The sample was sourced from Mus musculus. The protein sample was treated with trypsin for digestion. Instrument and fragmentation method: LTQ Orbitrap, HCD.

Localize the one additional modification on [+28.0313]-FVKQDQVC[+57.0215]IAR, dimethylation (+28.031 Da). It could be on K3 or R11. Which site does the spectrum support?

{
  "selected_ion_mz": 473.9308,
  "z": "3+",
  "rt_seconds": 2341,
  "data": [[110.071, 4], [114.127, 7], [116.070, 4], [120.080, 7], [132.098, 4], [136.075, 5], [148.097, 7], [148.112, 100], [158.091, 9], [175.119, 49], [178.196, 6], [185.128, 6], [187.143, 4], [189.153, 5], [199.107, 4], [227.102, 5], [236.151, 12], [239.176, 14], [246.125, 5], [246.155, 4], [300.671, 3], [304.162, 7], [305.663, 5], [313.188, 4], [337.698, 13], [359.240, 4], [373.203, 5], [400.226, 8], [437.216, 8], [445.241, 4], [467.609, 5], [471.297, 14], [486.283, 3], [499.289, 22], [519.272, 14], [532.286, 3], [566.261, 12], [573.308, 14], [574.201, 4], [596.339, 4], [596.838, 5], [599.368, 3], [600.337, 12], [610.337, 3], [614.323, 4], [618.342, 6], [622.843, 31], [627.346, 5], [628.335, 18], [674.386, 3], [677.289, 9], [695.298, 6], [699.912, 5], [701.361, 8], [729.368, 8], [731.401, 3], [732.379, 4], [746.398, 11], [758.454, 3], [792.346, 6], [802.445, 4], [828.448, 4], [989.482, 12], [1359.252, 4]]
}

The residue carrying it is K3: [+28.0313]-FVK[+28.0313]QDQVC[+57.0215]IAR. K3, not R11, is consistent with y1 at 175.119, b5^2+ at 337.698 and y4 at 519.272.

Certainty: strong, 90%
What each peak is:
| m/z | ion |
|---|---|
| 148.112 | a1 |
| 175.119 | y1 |
| 622.843 | y10^2+ |
| 499.289 | int VK[+28.0313]QD |
| 573.308 | y9^2+ |
| 519.272 | y4 |
| 337.698 | b5^2+ |
| 989.482 | y8 |
| 746.398 | y6 |
| 158.091 | y1-17 |
| 729.368 | y6-17 |
| 120.080 | immonium F |
| 618.342 | y5 |
| 185.128 | int IA |
| 359.240 | y3 |
| 802.445 | b6 |
| 246.155 | y2 |
| 674.386 | b5 |